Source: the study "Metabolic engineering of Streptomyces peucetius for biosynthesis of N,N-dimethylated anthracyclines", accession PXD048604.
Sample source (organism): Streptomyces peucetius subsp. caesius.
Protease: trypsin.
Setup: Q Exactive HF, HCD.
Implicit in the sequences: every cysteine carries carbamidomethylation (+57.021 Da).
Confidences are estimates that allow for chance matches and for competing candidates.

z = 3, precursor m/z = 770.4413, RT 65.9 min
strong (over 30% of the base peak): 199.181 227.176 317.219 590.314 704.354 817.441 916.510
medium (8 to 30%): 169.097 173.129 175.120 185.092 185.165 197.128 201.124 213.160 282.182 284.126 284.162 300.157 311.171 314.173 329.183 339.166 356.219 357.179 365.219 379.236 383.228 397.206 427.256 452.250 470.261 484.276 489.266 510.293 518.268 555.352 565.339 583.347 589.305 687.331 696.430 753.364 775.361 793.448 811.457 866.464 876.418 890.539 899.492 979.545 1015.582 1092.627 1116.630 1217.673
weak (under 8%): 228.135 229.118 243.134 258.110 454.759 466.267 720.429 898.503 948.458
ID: LIEAGVLDPALTTVVLNTGDGLK, almost certain, 99%
Modifications: none
Molecular formula: C103H177N25O34
Calculated mass: 2308.2890 Da
Precursor mass error: +5.7 ppm
Explained intensity: 79%
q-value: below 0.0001
Neutral mass: 2308.302 Da
Order not shown by the fragments: P9-A10, G19-D20, G21-K23
Assigned peaks: 199.181 a2, 916.510 y9, 704.354 y7, 817.441 y8, 227.176 b2, 317.219 y3, 590.314 y6, 1015.582 y10, 583.347 b6, 979.545 b10, 811.457 b8, 185.165 int VL-CO, 213.160 int VL, 356.219 b3, 489.266 y5, 282.182 int PAL, 1217.673 y12, 169.097 int PA, 1116.630 y11, 311.171 int LNT-H2O, 687.331 y7-NH3, 284.126 int DPA, 484.276 b5, 201.124 int TV, 173.129 int TV-CO, 357.179 int EAGV, 397.206 int LDPA, 696.430 b7, 555.352 a6, 427.256 b4, 1092.627 b11, 565.339 b6-H2O, 329.183 int LNT, 793.448 b8-H2O, 383.228 int PALT, 314.173 int IEA, 228.135 int LN, 466.267 b5-H2O, 229.118 int LD, 258.110 int EAG, 243.134 int IE, 898.503 y9-H2O